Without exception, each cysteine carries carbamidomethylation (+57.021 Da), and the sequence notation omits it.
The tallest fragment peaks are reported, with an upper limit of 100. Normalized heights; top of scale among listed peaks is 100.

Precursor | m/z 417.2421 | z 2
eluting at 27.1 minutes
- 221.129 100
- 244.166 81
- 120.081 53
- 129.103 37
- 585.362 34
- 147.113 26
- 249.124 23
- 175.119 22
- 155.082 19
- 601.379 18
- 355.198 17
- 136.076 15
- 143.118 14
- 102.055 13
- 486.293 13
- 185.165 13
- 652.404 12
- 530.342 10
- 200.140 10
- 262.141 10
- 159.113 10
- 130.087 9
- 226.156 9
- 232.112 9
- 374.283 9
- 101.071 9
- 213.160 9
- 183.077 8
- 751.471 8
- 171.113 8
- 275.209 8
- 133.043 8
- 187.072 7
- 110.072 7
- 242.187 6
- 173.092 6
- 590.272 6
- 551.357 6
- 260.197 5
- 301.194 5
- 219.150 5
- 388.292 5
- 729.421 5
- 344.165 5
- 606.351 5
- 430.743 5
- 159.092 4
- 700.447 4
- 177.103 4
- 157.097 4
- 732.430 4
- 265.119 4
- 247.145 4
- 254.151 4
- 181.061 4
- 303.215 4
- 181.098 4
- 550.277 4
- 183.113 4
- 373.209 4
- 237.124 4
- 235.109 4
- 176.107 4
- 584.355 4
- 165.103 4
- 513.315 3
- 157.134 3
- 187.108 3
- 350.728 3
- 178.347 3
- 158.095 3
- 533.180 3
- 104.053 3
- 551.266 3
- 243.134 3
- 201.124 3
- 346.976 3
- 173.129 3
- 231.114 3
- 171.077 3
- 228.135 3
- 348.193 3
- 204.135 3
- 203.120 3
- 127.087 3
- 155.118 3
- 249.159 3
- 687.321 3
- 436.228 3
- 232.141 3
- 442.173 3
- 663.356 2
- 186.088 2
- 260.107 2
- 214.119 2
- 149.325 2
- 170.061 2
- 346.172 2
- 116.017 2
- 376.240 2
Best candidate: TFVLEPK - very strong
Modifications: none
Precursor error: +0.2 ppm
Backbone bonds with an ion: 6 of 6
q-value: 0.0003
Source protein: Prefoldin subunit 1 (PFD1, Q94AF7)
Residues: 64-70
Observed mass: 832.470 Da
Peaks accounted for: immonium E (102.055) | immonium F (120.081) | y1-H2O (129.103) | y1-NH3 (130.087) | y1 (147.113) | internal VL-CO (185.165) | internal VL (213.160) | internal FV-CO (219.150) | a2 (221.129) | y2-H2O (226.156) | b2-H2O (231.114) | internal LE (243.134) | y2 (244.166) | internal FV (247.145) | b2 (249.124) | b3 (348.193) | y3-H2O (355.198) | y3 (373.209) | y4 (486.293) | y5 (585.362) | y6 (732.430)
Looks chimeric with: EAEGIVTYLKK [z=3] - y2 (275.209) | y3 (388.292) | y4 (551.357) | y5 (652.404) | y6 (751.471)

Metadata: Sample from Arabidopsis thaliana. Total protein from 11-day-old whole seedlings, chloroform-methanol precipitation, urea lysis, DTT/iodoacetamide, overnight tryptic digestion, C18 desalting; label-free LC-MS/MS on an Orbitrap Fusion Lumos. The sample: material: whole seedlings; time: 11 days old. The protease used was trypsin. Instrument: Orbitrap Fusion Lumos (fragmentation by HCD).